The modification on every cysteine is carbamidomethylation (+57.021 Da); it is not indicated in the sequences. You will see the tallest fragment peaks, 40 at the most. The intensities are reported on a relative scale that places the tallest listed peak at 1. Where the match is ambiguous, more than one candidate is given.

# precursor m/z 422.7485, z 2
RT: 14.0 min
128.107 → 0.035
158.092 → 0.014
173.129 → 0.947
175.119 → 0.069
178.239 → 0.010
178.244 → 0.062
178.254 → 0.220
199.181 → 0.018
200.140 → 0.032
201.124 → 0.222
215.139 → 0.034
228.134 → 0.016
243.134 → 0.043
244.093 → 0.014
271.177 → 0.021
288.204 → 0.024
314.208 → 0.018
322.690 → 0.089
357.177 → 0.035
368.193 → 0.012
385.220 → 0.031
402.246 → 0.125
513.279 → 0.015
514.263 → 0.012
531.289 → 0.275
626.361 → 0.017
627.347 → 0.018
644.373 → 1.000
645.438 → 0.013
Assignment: TVLENLR
Conf.: 0.75
Runners-up: something unlisted, 0.25
Peak labels:
  644.373 y5
  173.129 a2
  531.289 y4
  201.124 b2
  402.246 y3
  322.690 y5++
  175.119 y1
  243.134 int(LE)
  357.177 int(LEN)
  215.139 int(LE-CO)
  200.140 int(NL-CO)
  385.220 y3-NH3
  288.204 y2
  271.177 y2-NH3
  314.208 b3
  627.347 y5-NH3
  626.361 y5-H2O
  228.134 int(NL)
  513.279 y4-H2O
  158.092 y1-NH3
  244.093 int(EN)
  514.263 y4-NH3

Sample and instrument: Sample from Homo sapiens. The digestion used trypsin. Instrument and fragmentation method: Orbitrap Fusion Lumos, HCD.